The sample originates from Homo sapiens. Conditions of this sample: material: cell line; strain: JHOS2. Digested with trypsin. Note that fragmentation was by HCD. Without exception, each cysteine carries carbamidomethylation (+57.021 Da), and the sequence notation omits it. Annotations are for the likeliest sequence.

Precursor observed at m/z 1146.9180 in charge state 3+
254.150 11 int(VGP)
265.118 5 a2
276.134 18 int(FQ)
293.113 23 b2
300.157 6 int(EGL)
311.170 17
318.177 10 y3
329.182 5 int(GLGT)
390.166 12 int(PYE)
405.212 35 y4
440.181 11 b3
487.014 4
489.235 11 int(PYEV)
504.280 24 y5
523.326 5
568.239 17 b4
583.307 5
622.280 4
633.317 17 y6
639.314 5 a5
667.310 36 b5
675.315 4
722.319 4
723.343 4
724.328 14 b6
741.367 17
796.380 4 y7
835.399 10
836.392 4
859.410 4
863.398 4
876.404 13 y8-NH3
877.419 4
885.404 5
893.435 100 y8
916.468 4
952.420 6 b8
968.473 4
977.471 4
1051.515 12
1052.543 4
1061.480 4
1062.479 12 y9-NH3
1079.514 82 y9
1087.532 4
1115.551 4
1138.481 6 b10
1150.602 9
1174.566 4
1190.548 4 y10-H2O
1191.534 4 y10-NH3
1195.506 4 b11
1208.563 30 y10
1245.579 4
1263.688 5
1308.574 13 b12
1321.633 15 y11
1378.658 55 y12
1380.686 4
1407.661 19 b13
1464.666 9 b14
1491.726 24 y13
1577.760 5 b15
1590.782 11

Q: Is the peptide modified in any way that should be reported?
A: No, none to report.

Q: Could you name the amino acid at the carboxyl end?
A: Lysine, i.e. K.

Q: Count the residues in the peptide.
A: 32 residues long.

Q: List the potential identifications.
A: YEFQVGPMGEGLVGLGTLVLGLEWPYEVSNGK 0.99

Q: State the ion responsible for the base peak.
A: m/z 893.435: y8, the last 8 residues (PYEVSNGK), charge 1+.

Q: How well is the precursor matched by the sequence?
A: Theoretical m/z = 1146.9145, thus error = +3.0 ppm.